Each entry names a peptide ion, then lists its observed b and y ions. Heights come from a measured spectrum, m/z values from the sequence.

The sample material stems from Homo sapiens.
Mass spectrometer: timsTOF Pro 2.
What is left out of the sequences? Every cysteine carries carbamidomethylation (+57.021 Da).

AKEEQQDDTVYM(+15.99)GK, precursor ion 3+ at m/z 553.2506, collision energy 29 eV
351.170 27 y3+
458.225 16 b4+
514.233 53 y4+
523.225 34 b9++
586.283 20 b5+
613.301 100 y5+
714.342 69 b6+
714.349 18 y6+
727.809 56 b12++
793.854 25 y13++
829.369 18 b7+
829.376 40 y7+
944.396 31 b8+
944.403 18 y8+
1045.443 9 b9+

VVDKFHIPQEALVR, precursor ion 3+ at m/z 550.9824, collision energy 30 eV
314.171 19 b3+
363.700 47 b6++
387.271 29 y3+
406.735 100 y7++
420.242 23 b7++
458.309 10 y4+
531.806 49 y9++
532.798 59 b9++
587.351 38 y5+
589.334 69 b5+
632.838 32 b11++
669.388 24 y11++
715.410 35 y6+
726.393 33 b6+
726.902 56 y12++
776.436 29 y13++
812.462 67 y7+
839.477 49 b7+
925.547 11 y8+
1062.605 31 y9+

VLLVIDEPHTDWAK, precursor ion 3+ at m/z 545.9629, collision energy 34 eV
213.160 80 b2+
326.244 62 b3+
379.185 100 y6++
404.229 93 y3+
427.711 76 y7++
519.256 45 y4+
549.746 54 y9++
606.288 74 y10++
620.304 63 y5+
655.822 70 y11++
712.364 36 y12++
757.363 60 y6+
854.416 33 y7+
983.458 73 y8+
1098.485 83 y9+
1211.569 17 y10+
1310.638 50 y11+

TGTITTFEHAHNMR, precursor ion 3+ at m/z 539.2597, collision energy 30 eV
260.124 51 b3+
306.159 33 y2+
383.182 61 y6++
447.704 19 y7++
521.238 100 y8++
557.261 40 y4+
571.762 46 y9++
575.304 15 b6+
622.285 51 y10++
628.298 28 y5+
678.828 59 y11++
729.351 45 y12++
757.862 18 y13++
765.357 32 y6+
894.400 20 y7+
1041.468 24 y8+
1243.564 8 y10+

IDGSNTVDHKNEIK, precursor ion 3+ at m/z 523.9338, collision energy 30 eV
260.197 53 y2+
487.215 41 b5+
503.282 24 y4+
631.377 37 y5+
655.802 59 b12++
671.341 74 y12++
728.855 100 y13++
768.436 45 y6+
883.463 18 y7+
982.532 40 y8+
1083.579 22 y9+
1197.622 38 y10+

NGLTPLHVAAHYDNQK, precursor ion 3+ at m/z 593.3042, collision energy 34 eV
504.241 42 y4+
591.786 100 y10++
667.305 43 y5+
696.855 68 y12++
747.378 47 y13++
804.363 44 y6+
875.401 30 y7+
946.438 26 y8+
1045.506 32 y9+
1182.565 35 y10+

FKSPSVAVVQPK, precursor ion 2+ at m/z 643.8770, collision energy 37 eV
244.166 21 y2+
276.171 33 b2+
363.203 78 b3+
372.224 18 y3+
460.255 14 b4+
471.293 45 y4+
547.287 25 b5+
570.361 32 y5+
641.398 27 y6+
646.356 53 b6+
717.393 18 b7+
740.466 23 y7+
816.461 27 b8+
827.499 24 y8+
915.530 21 b9+
924.551 100 y9+
1011.583 81 y10+
1043.588 21 b10+
1139.678 9 y11+
1140.641 24 b11+

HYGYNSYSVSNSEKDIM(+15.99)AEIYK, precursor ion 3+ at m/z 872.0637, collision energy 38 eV
301.130 31 b2+
310.176 49 y2+
423.260 27 y3+
521.214 46 b4+
563.794 33 y9++
671.832 58 y11++
722.289 100 b6+
866.366 90 b15++
972.385 26 b8+
1071.453 26 b9+
1153.008 57 b20++
1157.531 39 y20++
1239.062 88 y21++
1359.560 38 b12+

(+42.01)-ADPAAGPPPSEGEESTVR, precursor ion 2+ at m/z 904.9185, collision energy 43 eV
326.135 69 b3+
397.172 100 b4+
462.267 38 y4+
468.209 86 b5+
525.230 91 b6+
591.310 52 y5+
622.283 87 b7+
777.374 37 y7+
906.416 41 y8+
993.448 13 y9+
1090.501 57 y10+
1187.554 45 y11+
1218.527 40 b13+
1284.607 49 y12+
1341.628 41 y13+
1412.665 82 y14+

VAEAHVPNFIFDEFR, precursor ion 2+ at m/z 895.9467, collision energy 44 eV
508.251 75 b5+
607.320 100 b6+
713.325 88 y5+
965.484 57 b9+
1184.573 94 y9+